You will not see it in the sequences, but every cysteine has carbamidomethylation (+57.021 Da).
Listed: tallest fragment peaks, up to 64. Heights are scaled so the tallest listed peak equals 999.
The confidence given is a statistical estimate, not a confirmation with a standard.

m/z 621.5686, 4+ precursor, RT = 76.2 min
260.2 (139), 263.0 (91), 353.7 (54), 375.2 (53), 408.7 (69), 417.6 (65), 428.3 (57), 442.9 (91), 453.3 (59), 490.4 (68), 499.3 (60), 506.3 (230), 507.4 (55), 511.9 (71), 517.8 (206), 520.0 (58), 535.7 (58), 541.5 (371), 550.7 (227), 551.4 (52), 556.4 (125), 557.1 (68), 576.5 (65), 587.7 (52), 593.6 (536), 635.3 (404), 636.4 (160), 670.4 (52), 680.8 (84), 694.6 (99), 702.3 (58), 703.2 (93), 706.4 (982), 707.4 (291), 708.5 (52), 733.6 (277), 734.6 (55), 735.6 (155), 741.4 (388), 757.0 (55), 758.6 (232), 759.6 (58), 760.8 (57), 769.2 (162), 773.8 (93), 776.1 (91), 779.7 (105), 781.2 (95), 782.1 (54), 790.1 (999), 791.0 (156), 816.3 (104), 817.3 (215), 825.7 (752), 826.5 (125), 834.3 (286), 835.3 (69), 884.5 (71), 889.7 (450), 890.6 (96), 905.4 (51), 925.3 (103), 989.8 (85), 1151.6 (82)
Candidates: {"FDLEKYNQLKDAIAQAEMDLK": "high"}
Modifications: none | Molecular formula: C110H175N27O36S | Intensity explained: 63% | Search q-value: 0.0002 | Observed mass: 2482.245 Da
Fragment matches: 260.2: y2, 263.0: b2, 353.7: y6^2, 375.2: y3, 453.3: y8^2, 506.3: y4, 507.4: y4+i, 550.7: b14^3, 576.5: b9^2, 593.6: b15^3, 635.3: y5, 636.4: y5+i, 706.4: y6, 707.4: y6+i, 733.6: b12^2, 741.4: y19^3, 779.7: y20^3 or b20^3, 790.1: b13^2, 816.3: y7-H2O or b14-H2O^2, 825.7: b14^2, 889.7: b15^2, 905.4: y8, 925.3: b16^2, 989.8: b17^2 or y17^2, 1151.6: b9

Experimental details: The study covers Mus musculus and Rattus norvegicus. Recorded for this sample: material: brain membrane fraction; treatment: affinity purification with anti-NRX1-3; method: Orbitrap Elite, CID top10. Enzyme used for proteolysis: trypsin. Fragmentation mode: CID. Fragment tolerance: 0.5 m/z.